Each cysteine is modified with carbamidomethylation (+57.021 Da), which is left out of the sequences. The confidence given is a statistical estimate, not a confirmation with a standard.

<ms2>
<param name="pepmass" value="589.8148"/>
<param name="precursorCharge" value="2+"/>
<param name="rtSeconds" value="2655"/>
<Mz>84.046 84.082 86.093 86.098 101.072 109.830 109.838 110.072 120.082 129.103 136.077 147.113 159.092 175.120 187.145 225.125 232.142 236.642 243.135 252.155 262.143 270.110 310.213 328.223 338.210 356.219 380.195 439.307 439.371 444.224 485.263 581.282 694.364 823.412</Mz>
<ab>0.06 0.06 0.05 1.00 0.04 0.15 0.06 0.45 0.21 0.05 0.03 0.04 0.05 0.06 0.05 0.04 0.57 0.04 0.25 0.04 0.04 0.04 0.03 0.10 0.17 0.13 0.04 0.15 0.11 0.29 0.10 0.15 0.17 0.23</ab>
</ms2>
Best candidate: [Formyl]-LTIELHPDGR, moderate; alternatively LT[Formyl]IELHPDGR, very weak
Localization is not certain.
Protein match: Transcription initiation factor TFIID subunit 7 (TAF7, Q15545)
Position in protein: 43-52
Taxon: Homo sapiens
Measured neutral mass: 1177.615 Da
Assignments, taking the likeliest candidate: 84.05: E-H2O immonium | 86.10: L/I immonium | 110.07: H immonium | 175.12: y1 | 225.13: b2-H2O | 232.14: y2 | 243.14: b2 | 270.11: internal-PDG | 328.22: a3 | 338.21: b3-H2O | 356.22: b3 | 380.20: internal-ELH | 444.22: y4 | 485.26: b4 | 581.28: y5 | 694.36: y6 | 823.41: y7

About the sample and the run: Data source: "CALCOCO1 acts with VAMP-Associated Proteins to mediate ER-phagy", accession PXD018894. Taxon: Homo sapiens. Sample details: strain: Flp-In T-REx HEK293; material: cell lysate; genotype: stable expression of EGFP-CALCOCO1; treatment: bait: EGFP-CALCOCO1; extract: GFP immunoprecipitate. Peptides were produced with trypsin as the protease. Peptides were fragmented with HCD and the spectra were recorded on Q Exactive.